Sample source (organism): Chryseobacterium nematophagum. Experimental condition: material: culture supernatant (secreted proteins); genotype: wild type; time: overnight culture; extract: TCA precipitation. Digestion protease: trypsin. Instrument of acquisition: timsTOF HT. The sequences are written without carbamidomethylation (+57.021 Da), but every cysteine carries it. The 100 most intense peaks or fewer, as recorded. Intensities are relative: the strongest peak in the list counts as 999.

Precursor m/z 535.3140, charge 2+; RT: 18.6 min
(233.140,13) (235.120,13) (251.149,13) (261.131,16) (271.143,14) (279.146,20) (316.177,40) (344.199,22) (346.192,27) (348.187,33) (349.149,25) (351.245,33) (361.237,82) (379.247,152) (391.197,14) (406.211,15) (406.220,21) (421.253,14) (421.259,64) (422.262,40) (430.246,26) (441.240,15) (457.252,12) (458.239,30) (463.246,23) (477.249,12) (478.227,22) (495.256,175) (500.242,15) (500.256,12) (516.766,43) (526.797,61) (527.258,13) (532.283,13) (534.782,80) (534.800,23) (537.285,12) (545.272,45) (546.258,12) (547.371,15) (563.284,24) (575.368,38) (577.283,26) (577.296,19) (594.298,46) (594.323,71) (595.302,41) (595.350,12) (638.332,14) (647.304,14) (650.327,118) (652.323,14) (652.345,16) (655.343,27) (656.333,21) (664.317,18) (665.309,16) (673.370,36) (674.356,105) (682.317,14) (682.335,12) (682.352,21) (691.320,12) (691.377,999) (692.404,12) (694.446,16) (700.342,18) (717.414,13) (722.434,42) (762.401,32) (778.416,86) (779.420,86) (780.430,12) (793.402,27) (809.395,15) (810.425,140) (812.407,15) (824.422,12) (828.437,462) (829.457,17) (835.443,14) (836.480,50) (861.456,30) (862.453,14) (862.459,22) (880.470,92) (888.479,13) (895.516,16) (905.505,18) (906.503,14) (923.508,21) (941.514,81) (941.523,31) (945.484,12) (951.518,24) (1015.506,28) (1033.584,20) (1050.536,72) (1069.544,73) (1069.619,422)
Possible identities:
* KIHPVFNSK [0.99]
Modifications: none
Formula: C50H80N14O12
Precursor mass error: +5.1 ppm
Explained intensity: 63%
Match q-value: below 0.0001
Neutral mass: 1068.613 Da
Residues whose order the peaks leave open: none
Ion assignments: 691.377 (y6), 828.437 (y7), 1069.619 (prec), 495.256 (y4), 379.247 (b3), 810.425 (y7-H2O), 674.356 (y6-NH3), 361.237 (b3-H2O), 594.323 (y5), 526.797 (prec-NH3(2+)), 836.480 (b7), 545.272 (internal-PVFNS), 722.434 (b6), 575.368 (b5), 673.370 (y6-H2O), 351.245 (a3), 348.187 (y3), 941.523 (y8), 458.239 (internal-PVFN), 346.192 (y6(2+)), 349.149 (internal-FNS), 478.227 (y4-NH3), 344.199 (internal-PVF), 923.508 (b8), 577.296 (y5-NH3), 905.505 (b8-H2O), 895.516 (a8), 406.211 (y7-NH3(2+)), 547.371 (a5), 906.503 (b8-H2O isotope), 251.149 (internal-IH), 235.120 (internal-HP), 477.249 (y4-H2O)